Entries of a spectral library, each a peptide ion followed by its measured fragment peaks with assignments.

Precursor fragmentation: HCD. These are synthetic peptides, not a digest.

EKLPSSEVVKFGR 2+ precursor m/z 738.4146
101.071: 8%
110.071: 14%
120.080: 17% "immonium F"
129.102: 60%
130.065: 10%
130.086: 12%
133.043: 7%
136.076: 14%
147.112: 16%
155.081: 8%
157.097: 7% "int(PS-CO)"
158.092: 6% "y1-NH3"
167.081: 6% "int(PS-H2O)"
170.060: 10%
171.076: 7%
175.119: 26% "y1"
183.148: 8%
185.092: 8% "int(PS)"
197.165: 6%
199.071: 6%
213.087: 8%
222.124: 8%
240.134: 43% "b2-H2O"
245.077: 6%
251.102: 9%
258.111: 7%
258.145: 21% "b2"
261.054: 6%
266.112: 6%
270.181: 14%
335.135: 10%
335.208: 7%
353.219: 14% "y6²⁺"
371.233: 34% "b3"
373.118: 14%
379.206: 7% "y3"
411.151: 8%
417.109: 9%
474.127: 14%
480.177: 6%
500.242: 7%
507.302: 11% "y4"
529.300: 7%
553.306: 11% "y10²⁺"
602.288: 7%
606.368: 9% "y5"
617.322: 7%
705.438: 11% "y6"
718.367: 9%
732.387: 7%
733.346: 17%
734.340: 6%
745.373: 11%
844.442: 10%
845.468: 10%
914.485: 30%
917.431: 31%
921.516: 12% "y8"
1008.538: 14% "y9"
1040.555: 6%
1042.536: 7%
1105.601: 100% "y10"
1218.692: 10% "y11"
1219.670: 7%
How sure: high

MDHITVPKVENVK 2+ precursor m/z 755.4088
110.072: 12% "immonium H"
129.102: 7% "y1-H2O"
147.113: 11% "y1"
223.155: 7% "int(HI-CO)"
246.181: 6% "y2"
248.159: 4%
251.150: 13% "int(HI)"
286.140: 7%
326.172: 4%
360.225: 6% "y3"
366.124: 10% "b3-H2O"
382.119: 4%
384.133: 81% "b3"
394.170: 4%
469.225: 16% "a4"
472.276: 14%
479.205: 5% "b4-H2O"
489.267: 9% "y4"
497.218: 41% "b4"
500.264: 4%
580.254: 16% "b5-H2O"
588.334: 6% "y5"
598.262: 17% "b5"
601.325: 8%
623.863: 4% "y11-NH3²⁺"
632.375: 74% "y11²⁺"
650.348: 6%
651.333: 4%
659.849: 3%
667.377: 21% "int(PKVENV)"
668.371: 11%
668.853: 4%
669.338: 5% "a6"
679.324: 33% "b6-H2O"
682.358: 13% "b12²⁺"
689.889: 10% "y12²⁺"
691.361: 6%
697.334: 31% "b6"
699.313: 4%
715.897: 6%
716.404: 11%
722.895: 11%
723.374: 6%
736.866: 3%
737.373: 8%
745.854: 19%
746.405: 48% "precursor-H2O²⁺"
747.370: 6%
795.298: 3%
796.456: 4% "y7-NH3"
813.482: 100% "y7"
890.367: 4%
908.367: 3%
912.555: 18% "y8"
939.501: 3%
981.445: 4%
1009.428: 5%
1013.598: 89% "y9"
1021.556: 5% "b9"
1110.469: 7%
1111.459: 4%
1126.680: 29% "y10"
1150.559: 6%
1363.684: 3%
How sure: high

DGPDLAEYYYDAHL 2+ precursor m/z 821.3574
110.071: 9% "immonium H"
136.076: 11% "immonium Y"
213.087: 14% "int(PD)"
217.080: 8%
269.161: 24% "y2"
270.110: 13% "b3"
286.502: 9%
326.173: 14% "int(PDL)"
340.200: 14% "y3"
367.125: 21% "b4-H2O"
385.135: 36% "b4"
416.890: 10%
452.211: 10%
455.225: 15% "y4"
470.224: 26% "a5"
498.220: 27% "b5"
516.292: 8%
551.252: 9% "b6-H2O"
569.260: 17% "b6"
597.317: 8%
618.289: 19% "y5"
641.805: 8%
660.772: 8%
669.790: 14%
680.283: 10% "b7-H2O"
690.268: 8%
690.785: 10%
698.315: 8%
714.292: 8%
719.286: 8%
719.790: 11%
724.284: 9%
724.778: 11%
727.299: 10%
733.783: 20%
735.336: 25% "y12²⁺"
736.288: 8%
737.645: 8%
741.795: 8%
742.301: 10%
745.306: 18%
745.805: 19%
746.789: 10%
755.313: 22%
756.156: 8%
758.338: 13%
758.668: 13%
759.018: 17%
781.356: 26% "y6"
789.819: 11%
798.835: 11%
812.341: 21% "precursor-H2O²⁺"
944.416: 39% "y7"
1013.405: 8%
1022.895: 8%
1055.451: 8% "y8-H2O"
1073.459: 65% "y8"
1128.938: 9%
1144.499: 100% "y9"
1257.570: 17% "y10"
1372.594: 12% "y11"
1411.119: 8%
1540.873: 10%
1554.372: 10%
How sure: high